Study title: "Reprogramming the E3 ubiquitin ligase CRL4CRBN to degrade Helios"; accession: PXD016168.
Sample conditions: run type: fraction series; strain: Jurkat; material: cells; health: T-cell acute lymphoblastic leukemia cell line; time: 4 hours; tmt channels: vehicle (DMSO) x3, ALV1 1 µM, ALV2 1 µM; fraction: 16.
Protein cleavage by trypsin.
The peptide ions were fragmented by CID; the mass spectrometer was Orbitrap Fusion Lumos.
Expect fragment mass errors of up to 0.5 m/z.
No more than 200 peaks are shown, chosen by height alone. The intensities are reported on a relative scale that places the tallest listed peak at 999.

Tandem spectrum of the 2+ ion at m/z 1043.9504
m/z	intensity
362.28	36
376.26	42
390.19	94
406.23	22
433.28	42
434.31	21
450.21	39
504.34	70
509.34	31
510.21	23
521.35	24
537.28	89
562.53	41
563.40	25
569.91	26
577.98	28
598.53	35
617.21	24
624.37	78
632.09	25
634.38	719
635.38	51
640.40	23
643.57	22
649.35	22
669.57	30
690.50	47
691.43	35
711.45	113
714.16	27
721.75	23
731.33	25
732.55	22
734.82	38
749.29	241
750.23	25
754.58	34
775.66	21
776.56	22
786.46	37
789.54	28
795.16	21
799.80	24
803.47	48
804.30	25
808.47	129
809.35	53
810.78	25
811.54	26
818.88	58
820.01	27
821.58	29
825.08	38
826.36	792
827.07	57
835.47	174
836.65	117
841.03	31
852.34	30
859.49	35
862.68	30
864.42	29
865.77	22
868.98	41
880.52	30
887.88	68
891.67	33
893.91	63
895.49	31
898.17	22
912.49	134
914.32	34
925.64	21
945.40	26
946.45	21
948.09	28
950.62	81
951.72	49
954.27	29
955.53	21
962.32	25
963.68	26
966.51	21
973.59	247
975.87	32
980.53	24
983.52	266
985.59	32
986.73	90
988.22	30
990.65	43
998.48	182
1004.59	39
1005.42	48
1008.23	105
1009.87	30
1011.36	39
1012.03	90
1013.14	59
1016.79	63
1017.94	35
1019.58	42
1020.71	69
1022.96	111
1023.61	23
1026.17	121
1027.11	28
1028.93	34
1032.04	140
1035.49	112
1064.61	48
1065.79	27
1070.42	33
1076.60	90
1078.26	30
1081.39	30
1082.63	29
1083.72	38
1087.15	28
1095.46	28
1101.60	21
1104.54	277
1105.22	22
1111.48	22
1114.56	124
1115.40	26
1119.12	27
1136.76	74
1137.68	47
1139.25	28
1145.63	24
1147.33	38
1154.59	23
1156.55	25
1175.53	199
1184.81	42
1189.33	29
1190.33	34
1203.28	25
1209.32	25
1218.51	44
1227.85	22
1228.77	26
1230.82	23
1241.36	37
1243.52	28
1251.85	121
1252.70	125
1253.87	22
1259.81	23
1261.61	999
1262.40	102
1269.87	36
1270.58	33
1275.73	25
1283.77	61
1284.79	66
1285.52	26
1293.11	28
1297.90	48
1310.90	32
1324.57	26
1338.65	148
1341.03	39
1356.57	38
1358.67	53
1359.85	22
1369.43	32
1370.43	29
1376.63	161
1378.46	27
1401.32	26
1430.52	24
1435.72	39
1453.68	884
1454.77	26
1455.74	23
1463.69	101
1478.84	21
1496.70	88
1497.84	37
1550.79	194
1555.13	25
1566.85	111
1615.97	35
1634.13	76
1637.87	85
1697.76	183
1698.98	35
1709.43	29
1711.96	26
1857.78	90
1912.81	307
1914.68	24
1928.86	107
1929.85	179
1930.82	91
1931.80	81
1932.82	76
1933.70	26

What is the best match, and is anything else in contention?
[TMT6plex]-C[Carbamidomethyl]FSSDFMAYDIAC[Carbamidomethyl]DR
Confidence: very strong

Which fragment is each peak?
450.21 = y(3) | 521.35 = y(4) | 634.38 = y(5) | 749.29 = y(6) | 912.49 = y(7) | 983.52 = y(8) | 1114.56 = y(9) | 1261.61 = y(10) | 1376.63 = y(11) | 1463.69 = y(12) | 1550.79 = y(13) | 1697.76 = y(14) | 390.19 = b(1) | 537.28 = b(2) | 624.37 = b(3) | 711.45 = b(4) | 826.36 = b(5) | 973.59 = b(6) | 1104.54 = b(7) | 1175.53 = b(8) | 1338.65 = b(9) | 1453.68 = b(10) | 1566.85 = b(11) | 1637.87 = b(12) | 1912.81 = b(14) | 966.51 = y(8)-NH3 | 1358.67 = y(11)-H2O | 808.47 = b(5)-H2O | 955.53 = b(6)-H2O | 1435.72 = b(10)-H2O | 362.28 = a(1) | 509.34 = a(2) | 635.38 = y(5) isotope | 750.23 = y(6) isotope | 809.35 = b(5)-H2O isotope | 1115.40 = y(9) isotope | 1359.85 = y(11)-H2O isotope | 1454.77 = b(10) isotope

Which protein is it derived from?
Attractin (ATRN, O75882), residues 585 to 599.